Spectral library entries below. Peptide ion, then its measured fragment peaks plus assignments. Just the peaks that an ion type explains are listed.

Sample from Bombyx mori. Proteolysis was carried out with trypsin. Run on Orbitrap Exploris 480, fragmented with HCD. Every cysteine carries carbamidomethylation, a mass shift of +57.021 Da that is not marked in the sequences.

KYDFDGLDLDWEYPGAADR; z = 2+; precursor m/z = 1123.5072
picco 159.092 int. 5.0 "W immonium"
picco 175.119 int. 54.5 "y1"
picco 235.108 int. 3.9 "internal-DF-CO"
picco 263.104 int. 3.9 "internal-DF"
picco 264.171 int. 5.3 "a2"
picco 274.155 int. 5.7 "b2-H2O"
picco 279.099 int. 6.2 "internal-YD"
picco 290.146 int. 5.6 "y2"
picco 292.167 int. 11.8 "b2"
picco 361.186 int. 16.4 "y3"
picco 389.184 int. 8.3 "b3-H2O"
picco 390.165 int. 4.9 "b3-NH3"
picco 407.194 int. 23.1 "b3"
picco 432.220 int. 4.4 "y4"
picco 435.153 int. 4.2 "internal-DFDG"
picco 489.243 int. 9.3 "y5"
picco 526.268 int. 11.7 "a4"
picco 554.264 int. 9.1 "b4"
picco 569.268 int. 9.8 "y6-NH3"
picco 586.296 int. 100.0 "y6"
picco 641.297 int. 4.0 "a5"
picco 669.290 int. 32.6 "b5"
picco 732.338 int. 4.9 "y7-NH3"
picco 749.360 int. 52.1 "y7"
picco 811.400 int. 11.2 "a7"
picco 839.394 int. 15.5 "b7"
picco 878.403 int. 23.7 "y8"
picco 954.425 int. 23.9 "b8"
picco 1064.483 int. 74.6 "y9"
picco 1067.505 int. 8.9 "b9"
picco 1114.514 int. 8.6 "p-H2O^2"
picco 1115.005 int. 13.3 "p-NH3^2"
picco 1179.512 int. 35.9 "y10"
picco 1182.534 int. 21.7 "b10"
picco 1292.594 int. 44.9 "y11"
picco 1368.610 int. 5.3 "b11"
picco 1407.624 int. 43.1 "y12"
picco 1497.660 int. 9.3 "b12"
picco 1520.705 int. 9.8 "y13"
picco 1577.730 int. 52.1 "y14"
picco 1660.725 int. 11.0 "b13"
picco 1692.765 int. 22.0 "y15"
picco 1839.833 int. 19.1 "y16"
picco 1954.854 int. 18.4 "y17"
Certainty: confident

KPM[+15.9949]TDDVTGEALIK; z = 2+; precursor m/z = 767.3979
picco 187.072 int. 17.1 "internal-GE"
picco 226.156 int. 19.4 "b2"
picco 245.097 int. 11.6 "internal-PM[+15.9949]"
picco 260.198 int. 69.3 "y2"
picco 373.283 int. 20.0 "y3"
picco 444.319 int. 23.3 "y4"
picco 472.216 int. 15.5 "b9-H2O^2"
picco 536.734 int. 11.0 "b10-H2O^2"
picco 545.741 int. 38.6 "b10^2"
picco 581.259 int. 24.4 "b11^2"
picco 630.391 int. 10.8 "y6"
picco 671.352 int. 25.1 "y13-CH4SO^2"
picco 694.343 int. 13.2 "b13^2"
picco 703.350 int. 62.9 "y13^2"
picco 704.294 int. 12.6 "b6"
picco 731.440 int. 18.0 "y7"
picco 735.398 int. 100.0 "p-CH4SO^2"
picco 758.391 int. 33.3 "p-H2O^2"
picco 758.882 int. 29.7 "p-NH3^2"
picco 803.361 int. 21.3 "b7"
picco 904.412 int. 19.1 "b8"
picco 945.538 int. 13.9 "y9"
picco 961.434 int. 19.9 "b9"
picco 1026.479 int. 12.3 "b10-CH4SO"
picco 1060.554 int. 14.9 "y10"
picco 1072.473 int. 12.4 "b10-H2O"
picco 1090.487 int. 40.0 "b10"
picco 1097.513 int. 25.1 "b11-CH4SO"
picco 1210.598 int. 38.2 "b12-CH4SO"
picco 1244.639 int. 17.5 "y12-CH4SO"
picco 1246.597 int. 15.5 "a12"
picco 1274.596 int. 52.6 "b12"
picco 1308.635 int. 10.5 "y12"
picco 1323.689 int. 13.8 "b13-CH4SO"
picco 1341.693 int. 18.8 "y13-CH4SO"
picco 1387.681 int. 15.9 "b13"
picco 1388.667 int. 10.4 "y13-NH3"
picco 1405.697 int. 13.7 "y13"
Certainty: confident